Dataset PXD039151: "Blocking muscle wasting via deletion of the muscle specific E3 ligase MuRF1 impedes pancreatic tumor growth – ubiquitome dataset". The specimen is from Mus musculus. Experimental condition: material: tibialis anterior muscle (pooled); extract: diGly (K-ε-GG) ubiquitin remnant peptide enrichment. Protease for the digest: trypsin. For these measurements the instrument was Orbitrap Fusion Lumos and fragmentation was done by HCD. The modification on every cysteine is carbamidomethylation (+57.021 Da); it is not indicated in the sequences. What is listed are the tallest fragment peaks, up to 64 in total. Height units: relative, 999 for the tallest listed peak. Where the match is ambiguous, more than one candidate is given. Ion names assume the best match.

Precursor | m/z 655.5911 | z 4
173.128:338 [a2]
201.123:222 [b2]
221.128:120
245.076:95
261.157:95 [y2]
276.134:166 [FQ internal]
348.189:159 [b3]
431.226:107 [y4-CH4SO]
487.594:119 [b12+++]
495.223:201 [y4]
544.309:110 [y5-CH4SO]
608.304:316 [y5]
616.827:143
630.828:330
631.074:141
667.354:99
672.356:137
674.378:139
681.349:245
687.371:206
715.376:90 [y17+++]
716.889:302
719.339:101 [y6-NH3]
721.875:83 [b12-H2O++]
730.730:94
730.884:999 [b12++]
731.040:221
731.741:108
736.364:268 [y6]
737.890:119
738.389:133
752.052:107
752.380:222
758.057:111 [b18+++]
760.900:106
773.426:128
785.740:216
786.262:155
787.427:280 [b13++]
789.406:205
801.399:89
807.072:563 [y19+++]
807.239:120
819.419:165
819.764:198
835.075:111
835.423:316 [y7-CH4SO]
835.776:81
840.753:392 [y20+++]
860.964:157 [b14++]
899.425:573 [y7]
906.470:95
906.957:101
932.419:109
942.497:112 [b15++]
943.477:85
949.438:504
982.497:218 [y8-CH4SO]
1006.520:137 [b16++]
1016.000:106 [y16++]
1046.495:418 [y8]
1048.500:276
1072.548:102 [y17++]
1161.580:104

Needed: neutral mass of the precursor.
2618.335 Da, the result of (m/z minus 1.00728) times 4.

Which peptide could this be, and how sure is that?
#1 VTFQLKAERSYHIFYQIM[Oxidation]SNK (confidence 99%)

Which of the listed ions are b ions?
b2, b3, b12, b13, b14, b15, b16 and b18.

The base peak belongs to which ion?
For m/z 730.884, the assignment is b12++: the first 12 residues (VTFQLKAERSYH), charge 2+.